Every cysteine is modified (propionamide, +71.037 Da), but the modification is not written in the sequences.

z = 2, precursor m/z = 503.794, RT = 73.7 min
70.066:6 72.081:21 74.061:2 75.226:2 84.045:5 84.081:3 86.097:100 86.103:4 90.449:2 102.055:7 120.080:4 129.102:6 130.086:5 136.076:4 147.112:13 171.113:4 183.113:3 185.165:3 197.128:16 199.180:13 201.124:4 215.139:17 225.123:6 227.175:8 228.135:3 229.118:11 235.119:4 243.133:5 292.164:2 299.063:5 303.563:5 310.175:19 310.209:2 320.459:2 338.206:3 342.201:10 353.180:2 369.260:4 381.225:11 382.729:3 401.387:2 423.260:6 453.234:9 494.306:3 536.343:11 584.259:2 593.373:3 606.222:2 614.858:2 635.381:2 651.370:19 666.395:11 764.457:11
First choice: ELLDLLYK
Confidence: firm, 99%
Lower-ranked matches: n/a
Calculated mass: 1005.5746 Da
Matched intensity: 69%
Bond coverage: 6 of 7
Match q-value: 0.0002
Protein: Adenosine deaminase (ADA, P56658)
Precursor neutral mass: 1005.573 Da
Labelled peaks:
y(1)	147.112
y(2)	310.175
y(3)	423.260
y(4)	536.343
y(5)	651.370
y(6)	764.457
y(6)^2	382.729
b(2)	243.133
y(1)-H2O	129.102
y(1)-NH3	130.086
y(2)-H2O	292.164
b(2)-H2O	225.123
b(3)-H2O	338.206
b(4)-H2O	453.234
a(1)	102.055
a(2)	215.139
int. LL-CO	199.180
int. LD-CO	201.124
int. LL	227.175
int. LD	229.118
int. LLD	342.201
imm E-H2O	84.045
imm K-NH3	84.081
imm L/I	86.097
imm Y	136.076
Probable co-eluting peptide: VRIPAEVLILNSIVLPHK (4+, m/z 503.57): b(3) 369.260, y(3) 381.225, y(4) 494.306, y(5) 593.373, b(6) 666.395

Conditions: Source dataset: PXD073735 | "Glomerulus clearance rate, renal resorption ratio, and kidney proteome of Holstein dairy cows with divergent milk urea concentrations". Sample organism: Bos taurus. Recorded for this sample: strain: German Holstein; material: kidney cortex and medulla; medium: total mixed ration, 15% crude protein. Enzyme: trypsin. Instrument = Q Exactive HF.